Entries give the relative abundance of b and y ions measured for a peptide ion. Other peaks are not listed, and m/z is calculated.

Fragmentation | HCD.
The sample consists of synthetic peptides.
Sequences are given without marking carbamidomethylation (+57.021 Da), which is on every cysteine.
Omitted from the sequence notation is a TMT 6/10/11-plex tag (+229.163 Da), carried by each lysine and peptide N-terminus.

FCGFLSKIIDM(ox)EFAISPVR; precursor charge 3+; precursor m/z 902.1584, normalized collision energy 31
175.119:15.0 (y1)
371.240:7.0 (y3)
377.239:11.0 (b1)
458.272:9.0 (y4)
537.269:5.0 (b2)
571.356:3.0 (y5)
594.291:2.0 (b3)
642.393:4.0 (y6)
649.870:20.0 (b7²⁺)
706.412:27.0 (b8²⁺)
741.359:4.0 (b4)
762.954:25.0 (b9²⁺)
789.462:12.0 (y7)
820.468:100.0 (b10²⁺)
854.443:5.0 (b5)
918.504:5.0 (y8)
926.016:4.0 (y14²⁺)
941.475:3.0 (b6)
958.507:12.0 (b12²⁺)
982.558:3.0 (y15²⁺)
1032.041:6.0 (b13²⁺)
1056.092:1.0 (y16²⁺)
1065.540:24.0 (y9)
1067.559:14.0 (b14²⁺)
1084.603:4.0 (y17²⁺)
1124.102:13.0 (b15²⁺)
1164.618:10.0 (y18²⁺)
1167.618:11.0 (b16²⁺)
1180.567:7.0 (y10)
1265.678:6.0 (b18²⁺)
1293.651:6.0 (y11)
1406.735:2.0 (y12)

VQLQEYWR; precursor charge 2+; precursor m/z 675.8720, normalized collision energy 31
175.119:66.0 (y1)
329.239:45.0 (b1)
361.198:8.0 (y2)
457.297:43.0 (b2)
524.262:48.0 (y3)
570.381:26.0 (b3)
653.304:10.0 (y4)
698.440:36.0 (b4)
781.363:13.0 (y5)
827.482:100.0 (b5)
894.447:23.0 (y6)
990.546:72.0 (b6)
1022.505:67.0 (y7)
1176.625:25.0 (b7)

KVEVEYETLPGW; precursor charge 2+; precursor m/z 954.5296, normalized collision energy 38
205.097:23.0 (y1)
262.119:45.0 (y2)
359.171:81.0 (y3)
472.255:4.0 (y4)
587.428:30.0 (b1)
603.860:53.0 (b6²⁺)
668.382:100.0 (b7²⁺)
686.497:13.0 (b2)
718.906:38.0 (b8²⁺)
775.448:2.0 (b9²⁺)
815.539:28.0 (b3)
914.608:15.0 (b4)
1043.650:28.0 (b5)
1206.714:10.0 (b6)
1335.756:20.0 (b7)
1436.804:10.0 (b8)
1549.888:1.0 (b9)

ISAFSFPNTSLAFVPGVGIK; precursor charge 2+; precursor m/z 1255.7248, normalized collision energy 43
343.254:47.0 (b1)
376.276:66.0 (y1)
430.286:64.0 (b2)
489.360:13.0 (y2)
501.323:74.0 (b3)
546.381:44.0 (y3)
645.450:11.0 (y4)
648.392:65.0 (b4)
702.471:11.0 (y5)
735.424:74.0 (b5)
799.524:100.0 (y6)
882.492:43.0 (b6)
898.592:9.0 (y7)
1045.661:3.0 (y8)
1093.588:4.0 (b8)
1116.698:1.0 (y9)
1194.636:2.0 (b9)
1281.668:3.0 (b10)
1394.752:3.0 (b11)
1465.789:2.0 (b12)

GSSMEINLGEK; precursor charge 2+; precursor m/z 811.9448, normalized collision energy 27
287.192:15.0 (b1)
374.224:27.0 (b2)
376.276:100.0 (y1)
461.256:25.0 (b3)
505.318:27.0 (y2)
562.340:87.0 (y3)
592.296:28.0 (b4)
675.424:41.0 (y4)
721.339:90.0 (b5)
789.467:79.0 (y5)
834.423:55.0 (b6)
902.551:45.0 (y6)
948.466:56.0 (b7)
1031.593:22.0 (y7)
1061.550:32.0 (b8)
1118.571:11.0 (b9)
1162.634:12.0 (y8)
1247.614:31.0 (b10)
1249.666:16.0 (y9)
1336.698:10.0 (y10)

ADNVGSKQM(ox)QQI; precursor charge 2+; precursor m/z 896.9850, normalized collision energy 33
260.160:5.0 (y2)
301.207:22.0 (b1)
416.234:100.0 (b2)
530.277:29.0 (b3)
535.254:3.0 (y4)
565.832:17.0 (b7²⁺)
629.346:36.0 (b4)
629.861:34.0 (b8²⁺)
663.313:1.0 (y5)
686.367:11.0 (b5)
703.379:21.0 (b9²⁺)
767.408:35.0 (b10²⁺)
773.399:10.0 (b6)
831.438:64.0 (b11²⁺)
1020.571:4.0 (y6)
1107.603:4.0 (y7)
1130.657:6.0 (b7)
1164.624:14.0 (y8)
1258.716:6.0 (b8)
1263.693:2.0 (y9)
1377.736:14.0 (y10)
1492.763:3.0 (y11)

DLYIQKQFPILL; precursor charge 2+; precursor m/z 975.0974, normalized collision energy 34
245.186:7.0 (y2)
345.197:26.0 (b1)
455.323:10.0 (y4)
458.281:17.0 (b2)
602.391:3.0 (y5)
610.376:21.0 (b6²⁺)
621.345:20.0 (b3)
674.405:71.0 (b7²⁺)
734.429:32.0 (b4)
747.940:100.0 (b8²⁺)
796.466:18.0 (b9²⁺)
853.008:45.0 (b10²⁺)
862.487:7.0 (b5)
909.550:18.0 (b11²⁺)
1087.708:3.0 (y7)
1215.766:3.0 (y8)
1219.745:3.0 (b6)
1328.850:2.0 (y9)
1347.804:5.0 (b7)
1491.914:1.0 (y10)
1494.872:4.0 (b8)

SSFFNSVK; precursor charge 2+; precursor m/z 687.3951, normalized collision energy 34
317.202:53.0 (b1)
376.276:100.0 (y1)
404.234:41.0 (b2)
475.344:25.0 (y2)
551.303:54.0 (b3)
562.376:44.0 (y3)
676.419:54.0 (y4)
698.371:46.0 (b4)
812.414:44.0 (b5)
823.488:48.0 (y5)
899.446:57.0 (b6)
970.556:46.0 (y6)
998.514:47.0 (b7)
1057.588:46.0 (y7)